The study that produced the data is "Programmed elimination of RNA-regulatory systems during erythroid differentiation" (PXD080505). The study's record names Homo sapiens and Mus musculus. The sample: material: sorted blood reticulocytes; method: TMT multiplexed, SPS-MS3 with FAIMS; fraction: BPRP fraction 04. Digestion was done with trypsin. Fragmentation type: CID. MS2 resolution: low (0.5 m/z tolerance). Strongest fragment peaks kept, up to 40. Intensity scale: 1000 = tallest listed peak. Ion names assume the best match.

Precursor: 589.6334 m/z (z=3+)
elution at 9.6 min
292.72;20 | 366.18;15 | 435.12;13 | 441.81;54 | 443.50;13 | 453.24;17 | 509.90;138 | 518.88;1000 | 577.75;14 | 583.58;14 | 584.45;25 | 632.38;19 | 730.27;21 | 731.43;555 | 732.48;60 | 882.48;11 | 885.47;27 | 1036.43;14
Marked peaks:
584.45 → y_5
292.72 → y_5(2+)
882.48 → y_8 +PNS
441.81 → y_8(2+)
518.88 → y_10(2+) +PG
632.38 → b_4
731.43 → b_5 +V
885.47 → b_7 +PG
509.90 → y_10-H2O(2+)
732.48 → b_5 13C
ID: [TMT6plex]-EESGVPGPNSPPTNR
Confidence: 90%
Modified residues: a TMT 6/10/11-plex tag on the N-terminus
Elemental formula: C71[13C]4H120N21[15N]O27
Calculated monoisotopic mass: 1765.8798 Da
Share of listed intensity explained: 94%
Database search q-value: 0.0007
Source protein: Equilibrative nucleoside transporter 1 (Slc29a1, Q9JIM1)
Measured neutral mass: 1765.878 Da